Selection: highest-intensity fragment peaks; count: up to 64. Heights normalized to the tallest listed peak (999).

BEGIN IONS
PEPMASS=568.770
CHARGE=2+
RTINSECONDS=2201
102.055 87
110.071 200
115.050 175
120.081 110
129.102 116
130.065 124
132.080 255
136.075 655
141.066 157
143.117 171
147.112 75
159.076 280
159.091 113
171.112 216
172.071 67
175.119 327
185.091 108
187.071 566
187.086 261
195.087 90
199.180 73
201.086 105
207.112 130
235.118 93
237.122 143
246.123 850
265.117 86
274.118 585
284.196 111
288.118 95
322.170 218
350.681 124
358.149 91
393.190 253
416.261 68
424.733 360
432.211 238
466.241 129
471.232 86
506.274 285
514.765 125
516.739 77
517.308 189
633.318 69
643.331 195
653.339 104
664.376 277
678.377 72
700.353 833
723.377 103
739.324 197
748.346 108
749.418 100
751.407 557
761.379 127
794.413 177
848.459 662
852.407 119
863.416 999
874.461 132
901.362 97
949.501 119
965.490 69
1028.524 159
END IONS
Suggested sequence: SWYGHISMR
Reliability: confident
Formula: C51H73N15O13S
Bonds covered: 6 of 8
Precursor neutral mass: 1135.525 Da
Residues whose order the peaks leave open: S1-W2, S7-M8
Fragment matches: 863.416 = y7, 246.123 = a2, 700.353 = y6, 136.075 = imm. Y, 274.118 = b2, 175.119 = y1, 506.274 = y4, 393.190 = y3, 432.211 = y7^2+, 322.170 = y5^2+, 110.071 = imm. H, 643.331 = y5, 350.681 = y6^2+, 159.091 = imm. W, 358.149 = YGH internal, 195.087 = GH internal, 471.232 = YGHI internal, 516.739 = y8-17^2+
Apparently also in the isolation window: GETPSFTQIR [z=2] - 187.071 = b2, 288.118 = b3, 416.261 = y3, 517.308 = y4, 664.376 = y5, 751.407 = y6, 848.459 = y7, 949.501 = y8

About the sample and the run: The sample is from Actinia fragacea. Sample conditions: material: nematocysts; extract: SDT buffer protein extract, trypsin digest. Digest: trypsin. Measured on Q Exactive HF.